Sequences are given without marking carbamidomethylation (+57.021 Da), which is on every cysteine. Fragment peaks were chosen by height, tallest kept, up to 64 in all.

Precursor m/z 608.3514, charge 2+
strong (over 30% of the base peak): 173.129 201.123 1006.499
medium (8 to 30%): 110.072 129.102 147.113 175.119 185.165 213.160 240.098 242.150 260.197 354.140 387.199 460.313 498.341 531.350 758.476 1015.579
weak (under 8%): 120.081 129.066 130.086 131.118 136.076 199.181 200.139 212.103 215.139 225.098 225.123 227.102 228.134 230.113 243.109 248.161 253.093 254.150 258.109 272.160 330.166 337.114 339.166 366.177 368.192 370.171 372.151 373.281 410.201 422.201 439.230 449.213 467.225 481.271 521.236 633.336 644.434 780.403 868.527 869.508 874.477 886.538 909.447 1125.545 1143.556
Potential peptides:
- SLEQNIASILK | confident, 99%
Cleavages seen: 9 of 10; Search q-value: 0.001; Stretches of unproven order: S1-L2
Explained peaks: 173.129 is a2+; 201.123 is b2+; 531.350 is y5+; 147.113 is y1+; 260.197 is y2+; 460.313 is y4+; 758.476 is y7+; 129.102 is y1-H2O+; 1015.579 is y9+; 240.098 is int. EQ-H2O; 354.140 is int. EQN-H2O; 130.086 is y1-NH3+; 254.150 is int. IAS-H2O; 886.538 is y8+; 644.434 is y6+; 869.508 is y8-NH3+; 272.160 is int. IAS; 373.281 is y3+; 258.109 is int. EQ; 228.134 is int. NI; 200.139 is int. NI-CO; 330.166 is b3+; 868.527 is y8-H2O+; 243.109 is int. QN; 372.151 is int. EQN; 230.113 is int. EQ-CO

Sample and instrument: Organisms in this study: Spodoptera frugiperda and Trichoplusia ni. Conditions of this sample: strain: Sf21; material: cells; extract: tryptic peptides, high pH reversed-phase prefractionated; method: MaxQuant Andromeda peak list, HCD FTMS. Digestion enzyme: trypsin. The software merged each recognised isotope cluster into one peak at charge 1.